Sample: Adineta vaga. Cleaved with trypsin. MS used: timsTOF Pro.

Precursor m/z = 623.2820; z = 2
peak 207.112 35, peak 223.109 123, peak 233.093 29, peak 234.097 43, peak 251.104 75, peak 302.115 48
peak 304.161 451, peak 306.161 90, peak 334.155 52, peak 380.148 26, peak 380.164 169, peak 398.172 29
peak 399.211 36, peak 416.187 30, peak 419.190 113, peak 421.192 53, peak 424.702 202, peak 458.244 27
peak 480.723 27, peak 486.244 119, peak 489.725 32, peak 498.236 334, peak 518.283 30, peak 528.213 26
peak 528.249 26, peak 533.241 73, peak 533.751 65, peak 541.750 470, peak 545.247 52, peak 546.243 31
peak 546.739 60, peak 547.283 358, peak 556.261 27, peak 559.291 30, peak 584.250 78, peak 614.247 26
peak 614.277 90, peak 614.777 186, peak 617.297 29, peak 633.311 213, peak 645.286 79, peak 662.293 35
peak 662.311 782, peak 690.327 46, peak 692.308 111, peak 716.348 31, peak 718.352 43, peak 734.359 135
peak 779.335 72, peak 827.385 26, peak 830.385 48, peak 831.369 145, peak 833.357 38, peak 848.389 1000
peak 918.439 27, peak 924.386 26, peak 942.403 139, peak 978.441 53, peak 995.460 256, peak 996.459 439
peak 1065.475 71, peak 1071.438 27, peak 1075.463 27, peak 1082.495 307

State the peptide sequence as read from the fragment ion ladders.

A neutral mass of 1244.549 Da follows from the precursor at m/z 623.2820 with charge 2+.

y series, C-terminal residue first, counted from water plus a proton (19.018):
y2 304.161: +285.143 = perhaps E + R, or V + W (order unknown)
y3 419.190: +115.029 = D
y4 547.283: +128.093 = K
y5 662.311: +115.028 = D
y6 848.389: +186.078 = W
y7 995.460: +147.071 = F
y8 1082.495: +87.035 = S
Subtract the last y ion from the whole peptide (MH+): 163.06 = Y

b series, reading in from the N-terminus, initial value a proton (1.007):
b2 251.104: +250.097 = perhaps S + Y (order unknown)
b3 398.172: +147.068 = F
b4 584.250: +186.078 = W
b6 827.385: +243.135 = perhaps D + K, or R + S (order unknown)
b7 942.403: +115.018 = D
b8 1071.438: +129.035 = E
Step from the final b ion to the whole peptide (MH+ - H2O): 156.11 = R

The spectrum matches YSFWDKDER, whose calculated mass is 1244.546 Da.

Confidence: confident
Identified fragments: 223.109 a(2), 233.093 b(2)-18, 251.104 b(2), 302.115 int. WD, 304.161 y(2), 306.161 int. FW-28, 334.155 int. FW, 380.164 b(3)-18, 398.172 b(3), 416.187 y(6)-17(2+), 419.190 y(3), 424.702 y(6)(2+), 489.725 y(7)-17(2+), 498.236 y(7)(2+), 533.241 y(8)-17(2+), 541.750 y(8)(2+), 547.283 y(4), 556.261 a(4), 584.250 b(4), 614.277 precursor-18(2+), 614.777 precursor-17(2+), 645.286 y(5)-17, 662.311 y(5), 827.385 b(6), 830.385 y(6)-18, 831.369 y(6)-17, 848.389 y(6), 924.386 b(7)-18, 942.403 b(7), 978.441 y(7)-17, 995.460 y(7), 1065.475 y(8)-17, 1071.438 b(8), 1082.495 y(8)